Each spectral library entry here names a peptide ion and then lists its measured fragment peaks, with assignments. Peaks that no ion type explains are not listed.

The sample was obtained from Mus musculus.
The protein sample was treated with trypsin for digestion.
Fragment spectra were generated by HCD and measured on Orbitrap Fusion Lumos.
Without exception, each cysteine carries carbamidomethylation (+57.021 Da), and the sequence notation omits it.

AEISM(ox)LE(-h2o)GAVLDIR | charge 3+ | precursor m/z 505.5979
158.091[3] [y1-NH3]
173.091[23] [a2]
175.118[14] [y1]
201.085[22] [b2]
201.122[3] [internal-IS]
215.138[3] [internal-EI-CO]
228.133[3] [internal-GAV]
229.116[3] [internal-LD]
235.073[7] [internal-SM(ox)]
243.132[4] [internal-EI]
258.659[3] [y4++]
271.175[8] [y2-NH3]
288.201[100] [y2]
314.168[4] [b3]
330.146[4] [internal-ISM(ox)-H2O]
348.156[5] [internal-ISM(ox)]
383.190[7] [b4-H2O]
385.217[11] [y3-H2O]
401.202[3] [b4]
403.227[30] [y3]
459.189[4] [internal-SM(ox)LE(-h2o)]
477.197[4] [internal-EISM(ox)]
498.300[28] [y4-H2O]
516.311[45] [y4]
530.225[8] [b5-H2O]
548.235[11] [b5]
597.368[15] [y5-H2O]
615.379[22] [y5]
633.325[3] [a6]
643.307[4] [b6-H2O]
661.319[3] [b6]
668.405[6] [y6-H2O]
686.414[5] [y6]
725.426[29] [y7-H2O]
743.436[13] [y7]
829.373[5] [b8]
854.466[24] [y8]
900.404[5] [b9]
949.543[4] [y9-H2O]
950.530[5] [y9-NH3]
967.550[9] [y9]
Confidence in the match: strong, 85%